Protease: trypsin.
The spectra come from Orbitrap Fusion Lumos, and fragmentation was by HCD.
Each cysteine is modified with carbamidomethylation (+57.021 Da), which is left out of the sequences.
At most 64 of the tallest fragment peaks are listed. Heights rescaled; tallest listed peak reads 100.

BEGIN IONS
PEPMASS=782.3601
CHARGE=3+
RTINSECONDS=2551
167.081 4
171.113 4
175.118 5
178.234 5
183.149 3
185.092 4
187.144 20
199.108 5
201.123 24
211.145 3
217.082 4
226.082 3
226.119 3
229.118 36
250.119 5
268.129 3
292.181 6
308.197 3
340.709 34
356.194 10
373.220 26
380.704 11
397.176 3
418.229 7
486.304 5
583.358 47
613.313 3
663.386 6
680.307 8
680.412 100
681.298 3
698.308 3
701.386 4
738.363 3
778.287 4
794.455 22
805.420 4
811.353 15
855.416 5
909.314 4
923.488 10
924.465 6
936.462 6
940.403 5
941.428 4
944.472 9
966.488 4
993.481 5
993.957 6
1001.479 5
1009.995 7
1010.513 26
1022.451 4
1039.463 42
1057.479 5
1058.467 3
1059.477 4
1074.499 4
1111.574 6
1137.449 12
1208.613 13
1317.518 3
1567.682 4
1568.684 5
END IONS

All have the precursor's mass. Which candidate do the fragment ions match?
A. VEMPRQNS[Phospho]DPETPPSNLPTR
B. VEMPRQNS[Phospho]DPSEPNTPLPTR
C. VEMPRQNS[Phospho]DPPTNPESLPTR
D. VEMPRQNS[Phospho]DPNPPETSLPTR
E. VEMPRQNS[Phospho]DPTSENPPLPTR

Option E: VEMPRQNS[Phospho]DPTSENPPLPTR. A count of matched b and y ions gives 9 for A, 11 for B, 9 for C, 9 for D and 16 for E.

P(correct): 99%
Labelled peaks: 680.412 [y6] | 583.358 [y5] | 1039.463 [b9-H3PO4] | 229.118 [b2] | 340.709 [y6(2+)] | 373.220 [y3] | 1010.513 [y9] | 201.123 [a2] | 794.455 [y7] | 1208.613 [y11] | 1137.449 [b9] | 356.194 [y3-NH3] | 923.488 [y8] | 944.472 [y17-H3PO4(2+)] | 1009.995 [y18-H3PO4(2+)] | 663.386 [y6-NH3] | 292.181 [y5(2+)] | 1111.574 [y10] | 1568.684 [b14-H3PO4 13C] | 199.108 [PT internal] | 175.118 [y1] | 486.304 [y4] | 855.416 [b7] | 1567.682 [b14-H3PO4] | 778.287 [PRQNS[Phospho]D internal] | 171.113 [PT-CO internal] | 217.082 [SE internal] | 1074.499 [y19-H3PO4(2+)] | 308.197 [PPL internal] | 613.313 [b5] | 211.145 [PL internal] | 1317.518 [b11-H2O] | 183.149 [PL-CO internal]